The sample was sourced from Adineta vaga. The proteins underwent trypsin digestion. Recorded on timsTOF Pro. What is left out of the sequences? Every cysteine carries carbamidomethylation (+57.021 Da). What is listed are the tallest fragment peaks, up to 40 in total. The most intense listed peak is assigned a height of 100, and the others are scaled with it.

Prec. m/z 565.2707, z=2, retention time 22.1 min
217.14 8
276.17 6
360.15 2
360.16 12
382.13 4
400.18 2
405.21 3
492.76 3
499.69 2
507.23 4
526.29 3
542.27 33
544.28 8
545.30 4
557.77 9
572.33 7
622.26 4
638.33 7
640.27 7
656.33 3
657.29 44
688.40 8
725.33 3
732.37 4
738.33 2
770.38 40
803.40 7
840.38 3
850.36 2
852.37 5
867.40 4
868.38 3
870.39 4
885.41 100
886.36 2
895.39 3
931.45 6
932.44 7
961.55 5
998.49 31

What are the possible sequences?
MIDIDHETR
ID confidence: almost certain, 99%
Other contenders: none in contention

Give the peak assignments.
y2 +TR = 276.17; y3 +E = 405.21; y4 +H = 542.27; y5 +D = 657.29; y6 +I = 770.38; y7 +D = 885.41; y8 +I = 998.49; b3 +MID = 360.16; b6 +IDH = 725.33; y5-NH3 = 640.27; y7-H2O = 867.40; y7-NH3 = 868.38; a2 = 217.14; internal-DHE = 382.13